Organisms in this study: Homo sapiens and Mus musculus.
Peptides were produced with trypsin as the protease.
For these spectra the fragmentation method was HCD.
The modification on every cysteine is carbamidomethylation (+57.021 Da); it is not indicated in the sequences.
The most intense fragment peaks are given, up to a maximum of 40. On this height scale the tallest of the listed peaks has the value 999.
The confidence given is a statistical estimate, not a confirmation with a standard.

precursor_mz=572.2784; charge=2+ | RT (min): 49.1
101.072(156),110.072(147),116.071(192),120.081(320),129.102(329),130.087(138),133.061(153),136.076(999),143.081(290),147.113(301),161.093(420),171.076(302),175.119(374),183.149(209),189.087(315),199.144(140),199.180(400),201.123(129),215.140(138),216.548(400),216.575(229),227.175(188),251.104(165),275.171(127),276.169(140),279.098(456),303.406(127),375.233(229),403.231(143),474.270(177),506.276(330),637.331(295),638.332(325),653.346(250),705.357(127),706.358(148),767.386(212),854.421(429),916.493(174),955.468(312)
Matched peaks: F immonium at 120.081, a2 at 161.093, b2-H2O at 171.076, y1 at 175.119, b2 at 189.087, y3 at 375.233, y4 at 506.276, y5 at 653.346, y6 at 767.386, y7 at 854.421, y8 at 955.468
Likeliest peptide: TSTSNFMSIR (very high)
PTMs: none
Elemental formula: C47H78N14O17S
Precursor error: +2.8 ppm
Matched intensity: 33%
Bond coverage: 7 of 9
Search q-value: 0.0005
Taxon: Mus musculus
Observed mass: 1142.542 Da